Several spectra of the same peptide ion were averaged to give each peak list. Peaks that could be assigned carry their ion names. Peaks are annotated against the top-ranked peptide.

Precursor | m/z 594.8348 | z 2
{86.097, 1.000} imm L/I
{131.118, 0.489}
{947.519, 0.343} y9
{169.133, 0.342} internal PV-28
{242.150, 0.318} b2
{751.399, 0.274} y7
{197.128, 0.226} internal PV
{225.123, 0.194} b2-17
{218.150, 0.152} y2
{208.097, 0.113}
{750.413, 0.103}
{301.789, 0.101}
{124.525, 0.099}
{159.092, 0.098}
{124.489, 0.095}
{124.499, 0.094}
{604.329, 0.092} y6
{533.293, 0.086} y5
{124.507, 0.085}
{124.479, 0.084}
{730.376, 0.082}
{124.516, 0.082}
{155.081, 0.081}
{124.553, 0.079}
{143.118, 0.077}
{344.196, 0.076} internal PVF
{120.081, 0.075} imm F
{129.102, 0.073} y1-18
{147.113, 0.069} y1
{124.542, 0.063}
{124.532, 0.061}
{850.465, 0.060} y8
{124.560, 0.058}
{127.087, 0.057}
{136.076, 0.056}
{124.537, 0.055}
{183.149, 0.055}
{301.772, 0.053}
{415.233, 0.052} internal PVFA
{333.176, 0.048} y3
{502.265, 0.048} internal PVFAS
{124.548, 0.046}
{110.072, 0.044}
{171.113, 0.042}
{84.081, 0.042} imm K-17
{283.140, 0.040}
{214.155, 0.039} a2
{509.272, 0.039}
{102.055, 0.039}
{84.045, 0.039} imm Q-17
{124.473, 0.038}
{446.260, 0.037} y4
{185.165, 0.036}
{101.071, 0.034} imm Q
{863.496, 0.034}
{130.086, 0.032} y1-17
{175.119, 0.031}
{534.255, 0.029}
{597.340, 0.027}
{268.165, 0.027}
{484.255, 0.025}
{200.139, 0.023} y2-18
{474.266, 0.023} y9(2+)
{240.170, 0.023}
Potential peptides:
1) LQPVFASLDAK (0.99)
Modified residues: none
Chemical formula: C55H89N13O16
Theoretical neutral mass: 1187.6550 Da
Intensity explained: 58%
Residues the ladder does not order: L1-Q2

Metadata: organism=Escherichia coli. Ions fragmented via HCD.